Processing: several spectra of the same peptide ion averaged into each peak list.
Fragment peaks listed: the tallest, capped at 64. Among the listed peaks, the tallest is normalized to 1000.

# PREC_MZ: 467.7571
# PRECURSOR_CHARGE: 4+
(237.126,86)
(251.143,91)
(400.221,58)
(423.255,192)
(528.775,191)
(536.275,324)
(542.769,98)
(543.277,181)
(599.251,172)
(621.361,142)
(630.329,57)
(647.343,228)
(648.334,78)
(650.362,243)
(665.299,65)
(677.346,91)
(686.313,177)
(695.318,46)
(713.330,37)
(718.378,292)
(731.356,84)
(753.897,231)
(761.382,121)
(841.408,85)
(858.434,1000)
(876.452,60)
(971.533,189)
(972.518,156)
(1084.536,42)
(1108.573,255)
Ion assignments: internal HL at 251.143; y3 at 423.255; internal PNSHY at 599.251; y5 at 647.343; y12++ at 718.378; y13++ at 753.897; y6 at 761.382; y7-NH3 at 841.408; y7 at 858.434; y9 at 1108.573
Top hit: FTLADLVHLPNSHYIK - 0.99
PTMs: none; Chemical formula: C88H134N22O23; Explained intensity: 53%; Bond coverage: 7 of 15; Residues whose order the peaks leave open: F1-L3, D5-V7, H8-L9, S12-H13, Y14-K16

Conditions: The sample is from Zea mays. Fragmentation by CID.